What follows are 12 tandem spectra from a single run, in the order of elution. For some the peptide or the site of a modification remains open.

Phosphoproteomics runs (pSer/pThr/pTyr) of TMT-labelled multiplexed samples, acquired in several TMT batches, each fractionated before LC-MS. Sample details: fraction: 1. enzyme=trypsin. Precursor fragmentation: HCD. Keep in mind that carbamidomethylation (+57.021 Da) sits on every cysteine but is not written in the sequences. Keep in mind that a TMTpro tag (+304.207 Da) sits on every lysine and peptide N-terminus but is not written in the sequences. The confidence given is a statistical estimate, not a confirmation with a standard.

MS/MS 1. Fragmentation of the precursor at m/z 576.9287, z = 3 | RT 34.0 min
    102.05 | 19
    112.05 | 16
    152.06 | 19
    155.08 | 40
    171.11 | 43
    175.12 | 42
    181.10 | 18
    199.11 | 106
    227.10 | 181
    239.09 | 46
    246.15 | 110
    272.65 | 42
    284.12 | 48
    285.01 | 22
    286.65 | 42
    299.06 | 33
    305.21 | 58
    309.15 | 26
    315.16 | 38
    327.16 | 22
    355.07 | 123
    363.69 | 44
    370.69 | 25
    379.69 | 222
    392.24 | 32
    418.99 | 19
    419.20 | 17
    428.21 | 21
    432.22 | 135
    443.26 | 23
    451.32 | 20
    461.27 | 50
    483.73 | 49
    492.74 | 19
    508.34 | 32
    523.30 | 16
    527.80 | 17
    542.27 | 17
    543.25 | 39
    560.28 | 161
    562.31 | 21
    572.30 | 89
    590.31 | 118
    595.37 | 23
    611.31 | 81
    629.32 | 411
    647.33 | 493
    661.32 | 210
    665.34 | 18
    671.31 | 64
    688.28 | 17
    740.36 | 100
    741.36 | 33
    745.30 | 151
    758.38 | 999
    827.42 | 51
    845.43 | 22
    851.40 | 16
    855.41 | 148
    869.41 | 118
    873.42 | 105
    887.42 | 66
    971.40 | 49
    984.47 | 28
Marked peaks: y1 at 175.12 | y2 at 246.15 | y4 at 432.22 | y5 at 560.28 | y6 at 661.32 | y7 at 758.38 | y7++ at 379.69 | y8 at 887.42 | y9 at 984.47 | y9++ at 492.74 | b1 at 392.24 | b3 at 688.28 | b4 at 745.30 | b6 at 971.40 | y5-H2O at 542.27 | y5-NH3 at 543.25 | y7-H2O at 740.36 | y7-NH3 at 741.36 | y7-H2O++ at 370.69 | y8-H2O at 869.41 | y9-H2O++ at 483.73 | b2-H3PO4 at 461.27 | b3-H3PO4 at 590.31 | b4-H3PO4 at 647.33 | b6-H3PO4 at 873.42 | GP internal at 155.08 | PT-CO internal at 171.11 | PT-H2O internal at 181.10 | PT internal at 199.11 | PE internal at 227.10 | EGP internal at 284.12 | PTQ-H2O internal at 309.15 | PTQ internal at 327.16 | imm(E) at 102.05 | intact tag at 305.21
Best hit: SS(ph)EGPEPTQGEAR
Estimated confidence: 0.95
Theoretical neutral mass: 1727.7688 Da; Mass error: -2.6 ppm; Intensity explained: 72%; Specificity: one end was not made by the enzyme; Stretches of unproven order: S2-E3, G10-E11

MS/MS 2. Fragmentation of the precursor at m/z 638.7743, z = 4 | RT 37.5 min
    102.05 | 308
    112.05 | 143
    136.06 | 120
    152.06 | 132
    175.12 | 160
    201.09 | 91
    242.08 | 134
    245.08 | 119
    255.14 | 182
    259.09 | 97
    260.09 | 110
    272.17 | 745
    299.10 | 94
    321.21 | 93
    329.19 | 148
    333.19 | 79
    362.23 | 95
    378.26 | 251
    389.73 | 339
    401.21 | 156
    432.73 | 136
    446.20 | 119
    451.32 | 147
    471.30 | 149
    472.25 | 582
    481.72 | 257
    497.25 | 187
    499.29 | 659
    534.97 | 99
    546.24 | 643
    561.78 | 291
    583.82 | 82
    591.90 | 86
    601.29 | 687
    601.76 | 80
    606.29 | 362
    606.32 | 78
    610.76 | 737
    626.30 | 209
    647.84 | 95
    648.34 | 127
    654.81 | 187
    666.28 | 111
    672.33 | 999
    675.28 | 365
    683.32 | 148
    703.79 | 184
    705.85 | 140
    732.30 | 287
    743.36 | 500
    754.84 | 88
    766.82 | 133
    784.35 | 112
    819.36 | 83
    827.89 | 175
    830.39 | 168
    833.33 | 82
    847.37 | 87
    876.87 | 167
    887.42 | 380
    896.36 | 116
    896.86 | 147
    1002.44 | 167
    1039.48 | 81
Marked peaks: y1 at 175.12 | y2 at 272.17 | y3 at 401.21 | y4 at 472.25 | y5 at 601.29 | y6 at 672.33 | y7 at 743.36 | y8 at 830.39 | y9 at 887.42 | y10 at 1002.44 | b1 at 362.23 | b2 at 499.29 | b6++ at 446.20 | b7++ at 481.72 | b8++ at 546.24 | b9++ at 610.76 | b10++ at 675.28 | b11++ at 703.79 | b12++ at 732.30 | b14++ at 833.33 | y2-NH3 at 255.14 | b4-H3PO4++ at 333.19 | b7-H3PO4++ at 432.73 | b8-H3PO4++ at 497.25 | b9-H3PO4++ at 561.78 | b9-H2O++ at 601.76 | b10-H3PO4++ at 626.30 | b10-H2O++ at 666.28 | b11-H3PO4++ at 654.81 | b12-H3PO4++ at 683.32 | b13-H2O++ at 766.82 | b14-H3PO4++ at 784.35 | b16-H2O++ at 896.36 | a2 at 471.30 | AE internal at 201.09 | GSD-H2O internal at 242.08 | EE internal at 259.09 | GSD internal at 260.09 | imm(E) at 102.05 | b16-H2O++ iso1 at 896.86
Best hit: GHPS(ph)AGAEEEGGSDGSAAEAEPR
Estimated confidence: 0.98
Theoretical neutral mass: 2551.0785 Da; Mass error: -4.1 ppm; Intensity explained: 77%; Stretches of unproven order: P3-G6

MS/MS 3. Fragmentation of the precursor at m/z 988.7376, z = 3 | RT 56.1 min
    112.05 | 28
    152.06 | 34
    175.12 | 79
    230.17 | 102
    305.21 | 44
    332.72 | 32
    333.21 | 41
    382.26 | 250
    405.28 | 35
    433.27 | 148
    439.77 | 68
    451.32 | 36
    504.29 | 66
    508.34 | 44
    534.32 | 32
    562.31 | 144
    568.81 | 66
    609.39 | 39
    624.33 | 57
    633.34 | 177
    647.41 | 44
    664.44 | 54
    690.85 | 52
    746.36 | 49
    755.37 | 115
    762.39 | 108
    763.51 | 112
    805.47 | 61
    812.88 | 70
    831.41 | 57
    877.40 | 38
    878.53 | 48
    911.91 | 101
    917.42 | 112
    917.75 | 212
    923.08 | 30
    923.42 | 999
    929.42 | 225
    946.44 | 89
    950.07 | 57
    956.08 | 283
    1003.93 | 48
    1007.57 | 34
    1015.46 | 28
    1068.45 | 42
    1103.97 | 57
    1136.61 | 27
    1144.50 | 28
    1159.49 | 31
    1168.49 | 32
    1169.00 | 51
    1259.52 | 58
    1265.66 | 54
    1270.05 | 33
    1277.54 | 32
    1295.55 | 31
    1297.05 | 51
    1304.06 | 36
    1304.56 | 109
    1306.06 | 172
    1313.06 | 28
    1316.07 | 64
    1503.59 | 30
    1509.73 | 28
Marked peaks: y1 at 175.12 | y3 at 664.44 | y3++ at 332.72 | y4 at 763.51 | y4++ at 382.26 | y5 at 878.53 | y5++ at 439.77 | y6 at 1007.57 | y6++ at 504.29 | y7 at 1136.61 | y7++ at 568.81 | y8 at 1265.66 | y8++ at 633.34 | y9++ at 690.85 | y10 at 1509.73 | y10++ at 755.37 | y11++ at 812.88 | y12++ at 877.40 | b1 at 433.27 | b2 at 562.31 | b4 at 762.39 | y3-NH3 at 647.41 | y8-H2O++ at 624.33 | y10-H2O++ at 746.36 | y13-H3PO4++ at 911.91 | b5-H3PO4 at 831.41 | b6-H3PO4 at 946.44 | a1 at 405.28 | a2 at 534.32 | p-H3PO4+++ at 956.08 | intact tag at 305.21
Best hit: QEAES(ph)DS(ph)EDEDEEEDVGKR
Estimated confidence: 0.98
Theoretical neutral mass: 2963.2091 Da; Mass error: -6.1 ppm; Intensity explained: 46%; Stretches of unproven order: A3-E4, S5-S7, G17-K18

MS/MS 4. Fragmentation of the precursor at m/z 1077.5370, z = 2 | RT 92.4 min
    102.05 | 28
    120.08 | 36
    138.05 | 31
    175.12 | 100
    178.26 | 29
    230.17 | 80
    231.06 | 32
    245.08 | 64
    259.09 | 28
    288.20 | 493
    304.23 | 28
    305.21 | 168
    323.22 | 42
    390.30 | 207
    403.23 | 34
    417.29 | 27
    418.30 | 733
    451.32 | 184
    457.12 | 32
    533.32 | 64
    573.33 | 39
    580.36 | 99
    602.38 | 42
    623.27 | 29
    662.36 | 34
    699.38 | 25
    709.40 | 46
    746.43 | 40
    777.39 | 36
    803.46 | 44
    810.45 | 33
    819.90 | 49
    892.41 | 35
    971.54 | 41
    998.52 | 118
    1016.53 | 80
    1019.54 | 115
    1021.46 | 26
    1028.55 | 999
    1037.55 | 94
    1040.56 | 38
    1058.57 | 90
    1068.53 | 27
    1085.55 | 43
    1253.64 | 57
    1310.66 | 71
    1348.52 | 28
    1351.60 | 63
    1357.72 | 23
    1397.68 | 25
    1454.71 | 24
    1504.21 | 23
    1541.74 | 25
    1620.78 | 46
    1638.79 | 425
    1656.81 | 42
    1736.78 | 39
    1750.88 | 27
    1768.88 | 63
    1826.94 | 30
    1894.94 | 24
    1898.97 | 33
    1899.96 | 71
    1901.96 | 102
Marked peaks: y1 at 175.12 | y2 at 288.20 | y3 at 403.23 | y5 at 573.33 | y18 at 1736.78 | b1 at 418.30 | b3 at 602.38 | b5 at 746.43 | b6 at 803.46 | b8 at 971.54 | b9 at 1058.57 | b12 at 1357.72 | y7-H3PO4 at 699.38 | y10-H3PO4 at 998.52 | y11-H3PO4 at 1085.55 | y13-H3PO4 at 1253.64 | y14-H3PO4 at 1310.66 | y15-H3PO4 at 1397.68 | y16-H3PO4 at 1454.71 | y17-H3PO4 at 1541.74 | y18-H3PO4 at 1638.79 | y18-H3PO4++ at 819.90 | b9-H2O at 1040.56 | b17-H3PO4 at 1768.88 | a1 at 390.30 | p-H3PO4++ at 1028.55 | p-H2O++ at 1068.53 | intact tag at 305.21
Best hit: LPSGSGPASPTTGS(ph)AVDIR
Estimated confidence: 0.90
Other contenders: LPSGSGPAS(ph)PTTGSAVDIR (confidence 0.05)
These differ only in where the modification sits.
Theoretical neutral mass: 2153.0690 Da; Mass error: -4.4 ppm; Intensity explained: 69%; Stretches of unproven order: P2-S3, G4-S5, P7-A8, P10-T12, G13-S14, A15-V16

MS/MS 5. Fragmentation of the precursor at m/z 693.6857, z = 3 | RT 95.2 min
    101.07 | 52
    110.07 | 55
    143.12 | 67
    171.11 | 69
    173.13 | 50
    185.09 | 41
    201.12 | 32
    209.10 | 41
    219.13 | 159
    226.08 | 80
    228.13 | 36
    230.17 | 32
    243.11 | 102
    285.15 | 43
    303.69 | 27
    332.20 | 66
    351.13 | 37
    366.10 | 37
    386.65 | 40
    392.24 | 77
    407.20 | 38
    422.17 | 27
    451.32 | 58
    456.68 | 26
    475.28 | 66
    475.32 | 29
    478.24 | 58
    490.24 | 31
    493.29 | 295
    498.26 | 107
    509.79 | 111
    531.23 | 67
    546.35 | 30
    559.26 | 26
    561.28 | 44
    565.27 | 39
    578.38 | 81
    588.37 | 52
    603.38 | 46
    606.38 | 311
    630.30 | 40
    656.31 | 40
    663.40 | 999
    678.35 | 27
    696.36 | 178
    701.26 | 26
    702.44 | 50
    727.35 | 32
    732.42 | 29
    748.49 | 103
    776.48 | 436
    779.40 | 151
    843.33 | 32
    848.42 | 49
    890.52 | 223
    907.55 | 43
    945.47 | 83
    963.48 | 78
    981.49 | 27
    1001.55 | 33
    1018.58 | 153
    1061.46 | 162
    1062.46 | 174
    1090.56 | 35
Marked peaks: y2 at 219.13 | y5 at 498.26 | y7 at 696.36 | y10 at 1061.46 | y10++ at 531.23 | b1 at 392.24 | b2 at 493.29 | b3 at 606.38 | b4 at 663.40 | b5 at 776.48 | b6 at 890.52 | b7 at 1018.58 | y2-H2O at 201.12 | y7-H2O at 678.35 | y8-H3PO4 at 779.40 | y10-H3PO4 at 963.48 | b2-H2O at 475.28 | b3-H2O at 588.37 | b7-NH3 at 1001.55 | a3 at 578.38 | a5 at 748.49 | IG-CO internal at 143.12 | IG internal at 171.11 | PS internal at 185.09 | HA internal at 209.10 | LN internal at 228.13 | NQ internal at 243.11 | GLN internal at 285.15 | PST(ph) internal at 366.10 | PTHA internal at 407.20 | PTHAA internal at 478.24 | PTHAAS internal at 565.27 | PST(ph)PTH internal at 701.26 | imm(Q) at 101.07 | imm(H) at 110.07 | y10 iso1 at 1062.46
Best hit: STIGLNQPST(ph)PTHAASI
Estimated confidence: 0.90
Other contenders: STIGLNQPS(ph)TPTHAASI (confidence 0.10)
These differ only in where the modification sits.
Theoretical neutral mass: 2078.0370 Da; Mass error: -0.8 ppm; Intensity explained: 79%; Specificity: one end was not made by the enzyme; Stretches of unproven order: P8-T10, P11-T12, H13-A15, S16-I17

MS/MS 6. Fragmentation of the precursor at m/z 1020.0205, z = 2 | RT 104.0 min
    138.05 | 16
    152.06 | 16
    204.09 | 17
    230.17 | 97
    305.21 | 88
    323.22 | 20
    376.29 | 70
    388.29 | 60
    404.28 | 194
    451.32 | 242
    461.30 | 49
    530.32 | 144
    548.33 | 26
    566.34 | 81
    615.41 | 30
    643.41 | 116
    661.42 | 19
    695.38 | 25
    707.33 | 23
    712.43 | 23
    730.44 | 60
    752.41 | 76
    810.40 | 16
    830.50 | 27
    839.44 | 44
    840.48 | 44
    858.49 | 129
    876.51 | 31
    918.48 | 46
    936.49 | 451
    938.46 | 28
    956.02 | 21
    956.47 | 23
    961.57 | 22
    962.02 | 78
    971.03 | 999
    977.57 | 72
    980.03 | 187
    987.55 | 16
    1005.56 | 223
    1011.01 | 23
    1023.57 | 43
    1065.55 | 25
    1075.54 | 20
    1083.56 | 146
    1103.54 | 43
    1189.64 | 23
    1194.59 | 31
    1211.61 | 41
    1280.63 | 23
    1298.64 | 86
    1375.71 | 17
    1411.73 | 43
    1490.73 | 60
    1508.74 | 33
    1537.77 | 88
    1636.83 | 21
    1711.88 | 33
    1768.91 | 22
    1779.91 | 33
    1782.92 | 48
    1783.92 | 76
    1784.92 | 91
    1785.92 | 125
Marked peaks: y1 at 451.32 | y2 at 566.34 | y3 at 695.38 | y4 at 752.41 | y5 at 839.44 | y6 at 936.49 | y7 at 1083.56 | y8 at 1211.61 | y9 at 1298.64 | y10 at 1411.73 | b1 at 404.28 | b2 at 461.30 | b6 at 956.47 | b7 at 1103.54 | y2-H2O at 548.33 | y6-H2O at 918.48 | y7-H2O at 1065.55 | y8-NH3 at 1194.59 | y9-H2O at 1280.63 | y12-H3PO4 at 1537.77 | b3-H3PO4 at 530.32 | b4-H3PO4 at 643.41 | b5-H3PO4 at 730.44 | b5-H2O at 810.40 | b6-H3PO4 at 858.49 | b6-H2O at 938.46 | b7-H3PO4 at 1005.56 | b9-H3PO4 at 1189.64 | b11-H3PO4 at 1375.71 | b12-H3PO4 at 1490.73 | a1 at 376.29 | a7 at 1075.54 | p-H3PO4++ at 971.03 | p-H2O++ at 1011.01 | intact tag at 305.21
Best hit: VGS(ph)LSQFPSGEDK
Estimated confidence: 0.99
Theoretical neutral mass: 2038.0269 Da; Mass error: -0.2 ppm; Intensity explained: 74%; Stretches of unproven order: none

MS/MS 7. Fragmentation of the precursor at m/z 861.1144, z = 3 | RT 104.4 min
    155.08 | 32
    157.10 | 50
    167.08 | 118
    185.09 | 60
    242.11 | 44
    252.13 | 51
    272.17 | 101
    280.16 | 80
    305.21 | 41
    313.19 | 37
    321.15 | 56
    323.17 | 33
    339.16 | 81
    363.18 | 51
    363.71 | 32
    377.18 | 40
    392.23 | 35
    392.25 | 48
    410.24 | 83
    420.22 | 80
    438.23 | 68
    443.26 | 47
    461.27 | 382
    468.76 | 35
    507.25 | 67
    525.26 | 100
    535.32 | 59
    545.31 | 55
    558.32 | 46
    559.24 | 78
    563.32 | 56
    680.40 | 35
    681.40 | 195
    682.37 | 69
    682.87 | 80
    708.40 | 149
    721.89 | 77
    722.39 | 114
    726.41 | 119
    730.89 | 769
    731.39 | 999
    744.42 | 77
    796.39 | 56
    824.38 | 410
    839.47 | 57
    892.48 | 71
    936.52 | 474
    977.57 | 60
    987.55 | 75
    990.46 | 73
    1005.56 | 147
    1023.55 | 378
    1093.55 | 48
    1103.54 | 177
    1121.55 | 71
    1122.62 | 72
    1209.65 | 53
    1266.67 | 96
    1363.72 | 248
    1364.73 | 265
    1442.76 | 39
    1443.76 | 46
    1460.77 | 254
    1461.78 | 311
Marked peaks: y2 at 272.17 | y6 at 681.40 | y8 at 839.47 | y9 at 936.52 | y9++ at 468.76 | y10 at 1023.55 | y11 at 1122.62 | y12 at 1209.65 | y13 at 1266.67 | y14 at 1363.72 | y14++ at 682.37 | y15 at 1460.77 | y15++ at 730.89 | b1 at 392.25 | b2 at 559.24 | b5 at 824.38 | b8 at 1121.55 | y15-H2O at 1442.76 | y15-NH3 at 1443.76 | y15-H2O++ at 721.89 | b2-H3PO4 at 461.27 | b3-H3PO4 at 558.32 | b5-H3PO4 at 726.41 | b7-H2O at 990.46 | b8-H2O at 1103.54 | a5 at 796.39 | a8 at 1093.55 | PG internal at 155.08 | PS-CO internal at 157.10 | PS-H2O internal at 167.08 | PS internal at 185.09 | PGS internal at 242.11 | PPG internal at 252.13 | QAL internal at 313.19 | PPGS internal at 339.16 | PQAL internal at 410.24 | PPGSV internal at 438.23 | PPGSVS internal at 525.26 | PPAPSL internal at 563.32 | intact tag at 305.21 | y14++ iso1 at 682.87 | y15-H2O++ iso1 at 722.39 | y15++ iso1 at 731.39 | y14 iso1 at 1364.73 | y15 iso1 at 1461.78
Best hit: SS(ph)PPAPSLPPGSVSPGTPQALPR
Estimated confidence: 0.98
Theoretical neutral mass: 2580.3274 Da; Mass error: -2.3 ppm; Intensity explained: 85%; Stretches of unproven order: P3-A5, P6-L8, G16-T17, P18-L21, P22-R23

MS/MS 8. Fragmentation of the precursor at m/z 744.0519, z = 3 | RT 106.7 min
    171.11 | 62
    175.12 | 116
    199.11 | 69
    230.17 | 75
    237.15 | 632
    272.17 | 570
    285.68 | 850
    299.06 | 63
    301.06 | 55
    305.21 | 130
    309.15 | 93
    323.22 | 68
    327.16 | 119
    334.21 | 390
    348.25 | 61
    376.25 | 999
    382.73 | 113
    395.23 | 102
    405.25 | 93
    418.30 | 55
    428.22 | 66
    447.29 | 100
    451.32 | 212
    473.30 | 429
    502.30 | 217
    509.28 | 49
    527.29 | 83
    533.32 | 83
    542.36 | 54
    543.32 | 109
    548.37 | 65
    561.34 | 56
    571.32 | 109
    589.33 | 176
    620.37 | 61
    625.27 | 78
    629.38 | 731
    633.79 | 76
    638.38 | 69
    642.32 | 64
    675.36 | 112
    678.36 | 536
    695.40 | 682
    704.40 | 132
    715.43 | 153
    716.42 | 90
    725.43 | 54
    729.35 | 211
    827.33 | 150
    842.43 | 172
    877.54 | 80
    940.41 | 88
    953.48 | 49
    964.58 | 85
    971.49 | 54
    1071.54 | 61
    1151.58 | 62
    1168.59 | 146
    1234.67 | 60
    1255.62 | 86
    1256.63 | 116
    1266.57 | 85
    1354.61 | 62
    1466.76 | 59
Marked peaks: y1 at 175.12 | y2 at 272.17 | y5 at 625.27 | y7 at 827.33 | y8 at 940.41 | y11 at 1266.57 | y11++ at 633.79 | b1 at 376.25 | b2 at 473.30 | b6 at 877.54 | b7 at 964.58 | y4-H3PO4 at 428.22 | y5-H3PO4 at 527.29 | y6-H3PO4 at 642.32 | y7-H3PO4 at 729.35 | y8-H3PO4 at 842.43 | y10-H3PO4 at 1071.54 | y11-H3PO4 at 1168.59 | y12-H3PO4 at 1255.62 | a1 at 348.25 | a3 at 542.36 | PTQ-H2O internal at 309.15 | PTQ internal at 327.16 | PPIS internal at 395.23 | PPPI internal at 405.25 | PPPPI internal at 502.30 | PPPPIS internal at 589.33 | intact tag at 305.21 | y12-H3PO4 iso1 at 1256.63
Best hit: APPPPISPTQLSDVSS(ph)PR
Estimated confidence: 0.90
Other contenders: APPPPISPTQLSDVS(ph)SPR (confidence 0.10)
These differ only in where the modification sits.
Theoretical neutral mass: 2229.1367 Da; Mass error: -1.3 ppm; Intensity explained: 44%; Stretches of unproven order: P3-I6, P8-Q10, S12-D13, V14-S16

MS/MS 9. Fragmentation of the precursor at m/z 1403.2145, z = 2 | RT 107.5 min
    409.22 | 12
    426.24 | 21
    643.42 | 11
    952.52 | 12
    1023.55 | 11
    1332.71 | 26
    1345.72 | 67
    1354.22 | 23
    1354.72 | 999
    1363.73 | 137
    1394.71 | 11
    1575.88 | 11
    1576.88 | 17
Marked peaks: y4 at 426.24 | y9 at 952.52 | y10 at 1023.55 | y16 at 1575.88 | y4-NH3 at 409.22 | b3-H3PO4 at 643.42 | p-H3PO4++ at 1354.22 | p-NH3++ at 1394.71 | y16 iso1 at 1576.88
Best hit: RLS(ph)EEACPGVLSVAPTVTQPPGR
Estimated confidence: 0.55

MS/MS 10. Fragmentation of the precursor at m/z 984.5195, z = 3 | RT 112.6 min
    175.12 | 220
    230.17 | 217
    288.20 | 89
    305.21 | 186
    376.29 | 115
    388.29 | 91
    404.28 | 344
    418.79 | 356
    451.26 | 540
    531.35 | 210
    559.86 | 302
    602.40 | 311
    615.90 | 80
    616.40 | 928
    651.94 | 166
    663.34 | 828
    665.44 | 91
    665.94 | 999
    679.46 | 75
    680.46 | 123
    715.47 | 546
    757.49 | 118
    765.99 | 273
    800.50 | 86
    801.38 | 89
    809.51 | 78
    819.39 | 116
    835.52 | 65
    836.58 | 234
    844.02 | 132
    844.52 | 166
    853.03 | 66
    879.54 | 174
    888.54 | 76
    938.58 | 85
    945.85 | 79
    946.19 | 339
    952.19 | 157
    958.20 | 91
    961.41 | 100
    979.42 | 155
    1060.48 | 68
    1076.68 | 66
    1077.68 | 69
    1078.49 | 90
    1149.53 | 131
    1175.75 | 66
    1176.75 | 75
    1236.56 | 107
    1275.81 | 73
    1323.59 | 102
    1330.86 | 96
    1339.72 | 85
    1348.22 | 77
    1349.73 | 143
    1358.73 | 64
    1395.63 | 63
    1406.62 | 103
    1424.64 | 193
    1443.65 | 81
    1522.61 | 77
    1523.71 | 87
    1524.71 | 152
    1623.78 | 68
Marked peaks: y1 at 175.12 | y2 at 288.20 | y3 at 451.26 | y5 at 663.34 | y13 at 1522.61 | b1 at 404.28 | b2 at 836.58 | b2++ at 418.79 | b4++ at 531.35 | b5++ at 559.86 | b6++ at 616.40 | b7 at 1330.86 | b7++ at 665.94 | b8++ at 715.47 | b9++ at 765.99 | b10++ at 809.51 | b11++ at 853.03 | b12++ at 888.54 | y7-H3PO4 at 819.39 | y8-H3PO4 at 979.42 | y9-H3PO4 at 1078.49 | y10-H3PO4 at 1149.53 | y11-H3PO4 at 1236.56 | y12-H3PO4 at 1323.59 | y13-H3PO4 at 1424.64 | y14-H3PO4 at 1523.71 | b10-H2O++ at 800.50 | b11-H2O++ at 844.02 | b12-H2O++ at 879.54 | a1 at 376.29 | intact tag at 305.21 | b11-H2O++ iso1 at 844.52 | y14-H3PO4 iso1 at 1524.71
Best hit: VKPQGLVVTSSAVCSS(ph)PDYLR
Estimated confidence: 0.85
Other contenders: VKPQGLVVTSSAVCS(ph)SPDYLR (confidence 0.10)
These differ only in where the modification sits.
Theoretical neutral mass: 2950.5484 Da; Mass error: -4.0 ppm; Intensity explained: 71%; Stretches of unproven order: P3-Q4, V13-S16, P17-D18

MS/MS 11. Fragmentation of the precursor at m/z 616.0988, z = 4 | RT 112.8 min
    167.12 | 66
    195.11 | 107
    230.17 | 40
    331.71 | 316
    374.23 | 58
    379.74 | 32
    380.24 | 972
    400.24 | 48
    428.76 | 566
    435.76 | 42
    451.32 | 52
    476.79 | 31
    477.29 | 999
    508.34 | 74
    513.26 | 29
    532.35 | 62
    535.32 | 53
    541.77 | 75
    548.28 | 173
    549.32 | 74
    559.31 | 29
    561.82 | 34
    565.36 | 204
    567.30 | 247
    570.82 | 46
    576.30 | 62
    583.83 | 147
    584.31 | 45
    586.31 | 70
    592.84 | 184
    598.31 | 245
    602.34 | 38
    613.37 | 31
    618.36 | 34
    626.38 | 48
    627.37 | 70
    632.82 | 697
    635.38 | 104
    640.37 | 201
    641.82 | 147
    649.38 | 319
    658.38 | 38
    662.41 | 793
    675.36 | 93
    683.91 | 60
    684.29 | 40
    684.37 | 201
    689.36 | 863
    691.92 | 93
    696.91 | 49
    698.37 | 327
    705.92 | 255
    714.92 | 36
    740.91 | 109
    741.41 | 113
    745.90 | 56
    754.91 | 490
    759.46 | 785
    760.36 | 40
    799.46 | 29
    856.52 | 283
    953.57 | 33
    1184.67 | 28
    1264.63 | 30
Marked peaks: y1 at 451.32 | y2 at 508.34 | y3 at 565.36 | y4 at 662.41 | y4++ at 331.71 | y5 at 759.46 | y5++ at 380.24 | y6 at 856.52 | y6++ at 428.76 | y7 at 953.57 | y7++ at 477.29 | b2 at 532.35 | b7++ at 513.26 | b8++ at 541.77 | b9++ at 598.31 | b10++ at 641.82 | b11++ at 698.37 | b12++ at 754.91 | b5-H3PO4++ at 400.24 | b6-H3PO4++ at 435.76 | b9-H3PO4++ at 549.32 | b10-H3PO4 at 1184.67 | b10-H2O at 1264.63 | b10-H3PO4++ at 592.84 | b10-H2O++ at 632.82 | b11-H3PO4++ at 649.38 | b11-H2O++ at 689.36 | b12-H3PO4++ at 705.92 | b12-H2O++ at 745.90 | PP-CO internal at 167.12 | PP internal at 195.11
Best hit: ARPTS(ph)AGGLSLLPPPPGGK
Estimated confidence: 0.70
Other contenders: ARPT(ph)SAGGLSLLPPPPGGK (confidence 0.30)
These differ only in where the modification sits.

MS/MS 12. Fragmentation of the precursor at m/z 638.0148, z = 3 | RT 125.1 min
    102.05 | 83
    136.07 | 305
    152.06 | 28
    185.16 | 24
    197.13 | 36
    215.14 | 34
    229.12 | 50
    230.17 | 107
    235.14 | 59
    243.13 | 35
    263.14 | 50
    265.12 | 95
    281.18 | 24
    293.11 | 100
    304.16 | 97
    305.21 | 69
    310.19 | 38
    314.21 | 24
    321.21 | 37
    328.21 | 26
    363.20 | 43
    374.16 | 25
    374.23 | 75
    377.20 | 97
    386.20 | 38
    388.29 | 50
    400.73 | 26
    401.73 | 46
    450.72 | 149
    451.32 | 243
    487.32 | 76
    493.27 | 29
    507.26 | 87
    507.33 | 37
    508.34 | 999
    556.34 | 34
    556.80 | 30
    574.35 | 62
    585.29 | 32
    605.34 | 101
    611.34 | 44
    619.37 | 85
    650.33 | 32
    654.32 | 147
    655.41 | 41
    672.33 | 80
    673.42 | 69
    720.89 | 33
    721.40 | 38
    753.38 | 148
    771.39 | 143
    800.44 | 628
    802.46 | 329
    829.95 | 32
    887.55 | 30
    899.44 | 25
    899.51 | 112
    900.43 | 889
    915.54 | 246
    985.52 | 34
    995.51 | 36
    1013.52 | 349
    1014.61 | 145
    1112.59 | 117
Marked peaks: y1 at 451.32 | y2 at 508.34 | y4 at 800.44 | y4++ at 400.73 | y5 at 899.51 | b2 at 585.29 | b3 at 672.33 | b4 at 771.39 | b5 at 900.43 | b6 at 1013.52 | b7 at 1112.59 | y3-H2O at 619.37 | y3-H2O++ at 310.19 | b2-H3PO4 at 487.32 | b3-H3PO4 at 574.35 | b3-H2O at 654.32 | b4-H3PO4 at 673.42 | b4-H2O at 753.38 | b5-H3PO4 at 802.46 | b6-H3PO4 at 915.54 | b6-H2O at 995.51 | b7-H3PO4 at 1014.61 | a6 at 985.52 | EI-CO internal at 215.14 | VE internal at 229.12 | VY-CO internal at 235.14 | EI internal at 243.13 | VY internal at 263.14 | YE-CO internal at 265.12 | YE internal at 293.11 | imm(E) at 102.05 | imm(Y) at 136.07 | intact tag at 305.21
Best hit: S(ph)LSVEIVYEGK
Estimated confidence: 0.98
Theoretical neutral mass: 1911.0251 Da; Mass error: -1.3 ppm; Intensity explained: 80%; Stretches of unproven order: S1-L2, Y8-E9